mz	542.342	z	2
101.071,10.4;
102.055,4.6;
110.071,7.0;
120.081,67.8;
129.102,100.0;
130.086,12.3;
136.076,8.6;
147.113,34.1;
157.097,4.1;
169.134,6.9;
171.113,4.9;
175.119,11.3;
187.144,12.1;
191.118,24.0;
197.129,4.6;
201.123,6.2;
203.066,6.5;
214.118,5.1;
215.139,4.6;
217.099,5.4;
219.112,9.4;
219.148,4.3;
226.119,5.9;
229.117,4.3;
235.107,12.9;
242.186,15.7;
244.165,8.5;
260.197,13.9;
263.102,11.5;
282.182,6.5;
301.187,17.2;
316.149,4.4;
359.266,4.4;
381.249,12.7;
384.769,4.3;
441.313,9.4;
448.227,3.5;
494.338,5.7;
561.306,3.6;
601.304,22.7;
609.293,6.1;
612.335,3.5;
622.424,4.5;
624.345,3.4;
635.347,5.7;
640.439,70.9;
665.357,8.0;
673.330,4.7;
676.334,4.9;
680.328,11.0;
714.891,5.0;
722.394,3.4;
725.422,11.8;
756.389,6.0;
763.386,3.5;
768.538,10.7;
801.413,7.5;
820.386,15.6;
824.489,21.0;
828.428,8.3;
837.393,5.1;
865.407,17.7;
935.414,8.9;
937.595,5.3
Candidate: SDLKPAIVIK, 0.99
PTMs: none | Chemical formula: C50H90N12O14 | Matched intensity: 44% | Cleavages seen: 7 of 9 | Observed mass: 1082.669 Da
Peak annotations: {"y1+": 147.113, "y2+": 260.197, "y3+": 359.266, "y6+": 640.439, "y7+": 768.538, "y7++": 384.769, "y8++": 441.313, "b2+": 203.066, "b3+": 316.149, "b6+": 612.335, "b7+": 725.422, "b8+": 824.489, "y1-H2O+": 129.102, "y1-NH3+": 130.086, "y2-H2O+": 242.186, "int. PAI": 282.182, "int. PAIV": 381.249}

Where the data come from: The proteins underwent trypsin digestion. Mass spectrometer Orbitrap Exploris 480, fragmentation HCD.